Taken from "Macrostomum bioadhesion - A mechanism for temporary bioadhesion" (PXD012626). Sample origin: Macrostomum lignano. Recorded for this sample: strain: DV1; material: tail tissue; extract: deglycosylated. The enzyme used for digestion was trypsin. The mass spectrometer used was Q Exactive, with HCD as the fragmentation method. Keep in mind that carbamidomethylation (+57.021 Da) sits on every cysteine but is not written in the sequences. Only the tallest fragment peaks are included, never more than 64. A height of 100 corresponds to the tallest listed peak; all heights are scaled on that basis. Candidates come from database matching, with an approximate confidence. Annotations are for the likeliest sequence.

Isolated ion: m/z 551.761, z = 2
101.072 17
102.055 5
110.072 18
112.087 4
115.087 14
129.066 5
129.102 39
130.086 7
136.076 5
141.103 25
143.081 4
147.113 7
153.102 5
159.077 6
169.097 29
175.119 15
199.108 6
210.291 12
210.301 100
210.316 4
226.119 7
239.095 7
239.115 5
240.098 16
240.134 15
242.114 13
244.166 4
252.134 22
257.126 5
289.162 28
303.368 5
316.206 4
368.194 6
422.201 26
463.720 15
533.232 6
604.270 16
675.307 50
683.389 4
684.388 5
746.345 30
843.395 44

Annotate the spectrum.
{"175.119": "y1 +R", "289.162": "y2 +N", "533.232": "y4 +ED", "604.270": "y5 +A", "675.307": "y6 +A", "746.345": "y7 +A", "843.395": "y8 +P", "422.201": "y8^2+", "159.077": "b2 +AS", "463.720": "y9-18^2+", "242.114": "b3-18", "240.134": "internal-PAA", "102.055": "immonium E", "112.087": "immonium R-17"}

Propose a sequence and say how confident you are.
ASTPAAAEDNR
Reliability: 99%
Other candidates: n/a

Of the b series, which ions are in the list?
b2.

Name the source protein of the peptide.
Uncharacterized protein (BOX15_Mlig010291g2, A0A267GP83), residues 201 to 211; number of other genes with the same peptide: 4.